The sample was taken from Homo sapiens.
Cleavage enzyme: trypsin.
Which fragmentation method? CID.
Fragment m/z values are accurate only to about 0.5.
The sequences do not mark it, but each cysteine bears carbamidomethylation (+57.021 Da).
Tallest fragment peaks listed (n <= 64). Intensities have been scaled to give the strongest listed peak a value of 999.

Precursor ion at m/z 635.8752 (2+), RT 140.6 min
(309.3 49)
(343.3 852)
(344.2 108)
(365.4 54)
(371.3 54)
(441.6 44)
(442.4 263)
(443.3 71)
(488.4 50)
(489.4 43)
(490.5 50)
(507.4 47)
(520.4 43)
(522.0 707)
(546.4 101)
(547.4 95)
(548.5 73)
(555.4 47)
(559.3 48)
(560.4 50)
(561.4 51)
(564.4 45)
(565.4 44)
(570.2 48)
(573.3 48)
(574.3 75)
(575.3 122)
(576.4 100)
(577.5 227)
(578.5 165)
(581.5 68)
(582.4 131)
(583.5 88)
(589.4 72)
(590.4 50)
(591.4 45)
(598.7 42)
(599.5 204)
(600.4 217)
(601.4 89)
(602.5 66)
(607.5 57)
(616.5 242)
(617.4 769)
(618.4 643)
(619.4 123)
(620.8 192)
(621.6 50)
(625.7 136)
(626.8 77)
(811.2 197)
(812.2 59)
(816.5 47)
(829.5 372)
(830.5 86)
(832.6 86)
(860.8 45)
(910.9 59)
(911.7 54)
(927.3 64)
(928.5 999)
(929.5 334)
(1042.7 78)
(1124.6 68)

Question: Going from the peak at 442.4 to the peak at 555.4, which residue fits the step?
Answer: Here the gap is 113.0, a match for leucine or isoleucine (L/I) with its residue mass of 113.1.

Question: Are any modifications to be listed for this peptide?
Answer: Affirmative: formylation on the N-terminus.

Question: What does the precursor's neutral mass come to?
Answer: Using (m/z − 1.00728) × 2, the mass is 1269.736 Da.

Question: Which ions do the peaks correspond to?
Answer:
y3	343.3
y4	442.4
y5	555.4
y7	832.6
y9	1042.7
y9++	522.0
b7	829.5
b8	928.5
b10	1124.6
b8-NH3	911.7
a5	574.3
y4 M+1	443.3
b7 M+1	830.5
b8 M+1	929.5

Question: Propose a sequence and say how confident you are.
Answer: (fo)-LSPIYNLVPVK (confidence 85%)

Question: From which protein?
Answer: Complement component C9 (C9, P02748), residues 473 to 483.

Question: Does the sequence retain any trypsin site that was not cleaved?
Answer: Zero missed sites.

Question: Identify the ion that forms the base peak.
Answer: Assignment for m/z 928.5: b8, i.e. the first 8 residues (LSPIYNLV), charge 1+.